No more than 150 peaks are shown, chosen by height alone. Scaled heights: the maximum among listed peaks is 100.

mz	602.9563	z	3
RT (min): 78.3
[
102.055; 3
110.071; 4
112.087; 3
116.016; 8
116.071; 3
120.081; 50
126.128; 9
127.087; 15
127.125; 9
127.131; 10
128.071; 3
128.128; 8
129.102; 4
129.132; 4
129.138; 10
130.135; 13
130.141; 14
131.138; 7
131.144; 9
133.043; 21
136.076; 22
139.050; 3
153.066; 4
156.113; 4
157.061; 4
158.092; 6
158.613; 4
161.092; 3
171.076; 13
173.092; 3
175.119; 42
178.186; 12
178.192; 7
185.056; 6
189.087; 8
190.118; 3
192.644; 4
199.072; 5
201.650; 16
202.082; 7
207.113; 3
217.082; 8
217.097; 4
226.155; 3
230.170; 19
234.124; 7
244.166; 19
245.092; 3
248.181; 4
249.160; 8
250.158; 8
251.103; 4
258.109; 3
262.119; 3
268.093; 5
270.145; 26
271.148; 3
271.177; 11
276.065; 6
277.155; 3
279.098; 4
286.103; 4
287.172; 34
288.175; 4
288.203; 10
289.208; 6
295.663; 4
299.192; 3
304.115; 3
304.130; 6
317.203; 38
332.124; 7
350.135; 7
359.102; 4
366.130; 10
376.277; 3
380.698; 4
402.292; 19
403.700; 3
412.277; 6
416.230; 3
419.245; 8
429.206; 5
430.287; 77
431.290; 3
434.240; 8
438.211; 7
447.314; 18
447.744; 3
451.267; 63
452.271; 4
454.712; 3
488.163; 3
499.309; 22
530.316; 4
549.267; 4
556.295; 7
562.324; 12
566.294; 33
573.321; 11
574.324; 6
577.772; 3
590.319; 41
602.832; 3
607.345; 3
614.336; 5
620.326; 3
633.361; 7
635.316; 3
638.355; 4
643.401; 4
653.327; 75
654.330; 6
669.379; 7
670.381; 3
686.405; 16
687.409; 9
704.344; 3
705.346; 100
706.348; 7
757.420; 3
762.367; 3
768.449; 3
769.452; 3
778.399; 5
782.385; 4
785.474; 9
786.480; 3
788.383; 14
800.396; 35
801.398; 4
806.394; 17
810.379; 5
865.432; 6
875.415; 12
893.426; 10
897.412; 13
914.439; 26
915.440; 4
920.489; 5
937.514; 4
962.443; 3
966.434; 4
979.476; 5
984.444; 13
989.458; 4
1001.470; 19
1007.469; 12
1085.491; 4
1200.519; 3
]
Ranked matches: {"[+229.1629]-SIC[+57.0215]DTSNFSDYIR": "99%"}
Modified residues: a TMT 6/10/11-plex tag on the N-terminus and carbamidomethylation on C3 | Chemical formula: C74[13C]4H120N19[15N]O27S | Calculated monoisotopic mass: 1805.8457 Da | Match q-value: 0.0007 | Organism: Homo sapiens | Order taken from the database: none
Peak identities:
m/z 175.119: y1
m/z 288.203: y2
m/z 451.267: y3
m/z 566.294: y4
m/z 653.327: y5
m/z 800.396: y6
m/z 914.439: y7
m/z 1001.470: y8
m/z 317.203: b1
m/z 430.287: b2
m/z 590.319: b3
m/z 705.346: b4
m/z 806.394: b5
m/z 893.426: b6
m/z 1007.469: b7
m/z 158.092: y1-NH3
m/z 271.177: y2-NH3
m/z 434.240: y3-NH3
m/z 549.267: y4-NH3
m/z 635.316: y5-H2O
m/z 782.385: y6-H2O
m/z 897.412: y7-NH3
m/z 984.444: y8-NH3
m/z 1085.491: y9-NH3
m/z 1200.519: y10-NH3
m/z 412.277: b2-H2O
m/z 788.383: b5-H2O
m/z 875.415: b6-H2O
m/z 989.458: b7-H2O
m/z 402.292: a2
m/z 562.324: a3
m/z 778.399: a5
m/z 865.432: a6
m/z 979.476: a7
m/z 161.092: TS-CO internal
m/z 171.076: TS-H2O internal
m/z 189.087: TS internal
m/z 199.072: DT-H2O internal
m/z 202.082: SN internal
m/z 217.082: DT internal
m/z 234.124: NF-CO internal
m/z 249.160: YI-CO internal
m/z 251.103: DY-CO internal
m/z 262.119: NF internal
m/z 276.065: C[+57.0215]D internal
m/z 277.155: YI internal
m/z 279.098: DY internal
m/z 286.103: DTS-H2O internal
m/z 304.115: DTS internal
m/z 332.124: FSD-H2O internal
m/z 350.135: FSD internal
m/z 366.130: SDY internal
m/z 112.087: immonium R-NH3
m/z 120.081: immonium F
m/z 133.043: immonium C(cam)
m/z 136.076: immonium Y
m/z 230.170: cleaved tag
m/z 126.128: reporter ion
m/z 127.125: reporter ion
m/z 127.131: reporter ion
m/z 128.128: reporter ion
m/z 129.132: reporter ion
m/z 129.138: reporter ion
m/z 130.135: reporter ion
m/z 130.141: reporter ion
m/z 131.138: reporter ion
m/z 131.144: reporter ion
m/z 431.290: b2 isotope
m/z 452.271: y3 isotope
m/z 654.330: y5 isotope
m/z 706.348: b4 isotope
m/z 801.398: y6 isotope
m/z 915.440: y7 isotope

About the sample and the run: Source species: Homo sapiens. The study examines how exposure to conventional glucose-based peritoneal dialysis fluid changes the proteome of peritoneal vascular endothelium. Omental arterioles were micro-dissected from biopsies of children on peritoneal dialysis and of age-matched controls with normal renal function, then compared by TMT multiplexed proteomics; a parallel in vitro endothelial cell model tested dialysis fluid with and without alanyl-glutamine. The protein sample was treated with trypsin for digestion. Instrument = Q Exactive; fragmentation = HCD.